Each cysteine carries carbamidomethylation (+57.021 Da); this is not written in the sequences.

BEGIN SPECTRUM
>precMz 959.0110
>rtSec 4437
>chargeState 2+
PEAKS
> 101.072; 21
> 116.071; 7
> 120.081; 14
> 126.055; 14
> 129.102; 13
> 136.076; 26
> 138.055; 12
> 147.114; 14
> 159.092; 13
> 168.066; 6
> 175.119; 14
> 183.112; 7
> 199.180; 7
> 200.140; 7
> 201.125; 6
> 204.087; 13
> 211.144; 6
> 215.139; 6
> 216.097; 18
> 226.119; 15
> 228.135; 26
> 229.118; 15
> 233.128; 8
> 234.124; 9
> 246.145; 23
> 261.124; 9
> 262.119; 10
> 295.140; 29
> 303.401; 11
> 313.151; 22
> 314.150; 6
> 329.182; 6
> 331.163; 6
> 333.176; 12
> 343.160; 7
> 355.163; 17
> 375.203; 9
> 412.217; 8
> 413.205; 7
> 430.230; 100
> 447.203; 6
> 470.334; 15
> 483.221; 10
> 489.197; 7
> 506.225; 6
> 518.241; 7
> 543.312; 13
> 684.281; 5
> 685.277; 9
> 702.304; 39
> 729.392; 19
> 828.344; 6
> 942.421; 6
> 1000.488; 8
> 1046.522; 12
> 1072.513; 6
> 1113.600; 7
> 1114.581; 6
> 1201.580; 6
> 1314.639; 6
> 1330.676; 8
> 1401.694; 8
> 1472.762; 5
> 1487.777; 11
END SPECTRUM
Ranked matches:
1. NFLAGSKDNVISQIPSQV 90%
Modified residues: none
Calculated monoisotopic mass: 1916.0003 Da
Error: +3.7 ppm
Intensity explained: 46%
Backbone bonds with an ion: 7 of 17
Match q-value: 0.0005
Measured neutral mass: 1916.007 Da
Stretches of unproven order: N1-F2, A4-V10, I11-Q13, Q17-V18
Fragment ions:
101.072	imm. Q
120.081	imm. F
216.097	internal-AGS
228.135	y2-H2O
229.118	y2-NH3
234.124	a2
246.145	y2
262.119	b2
295.140	internal-PSQ-H2O
313.151	internal-PSQ
329.182	internal-ISQ
331.163	internal-SKD
333.176	y3
375.203	b3
412.217	y4-H2O
413.205	y4-NH3
430.230	y4
543.312	y5
1046.522	b10
1487.777	b14

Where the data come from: The proteins underwent trypsin digestion. The technique used to fragment the peptides was HCD.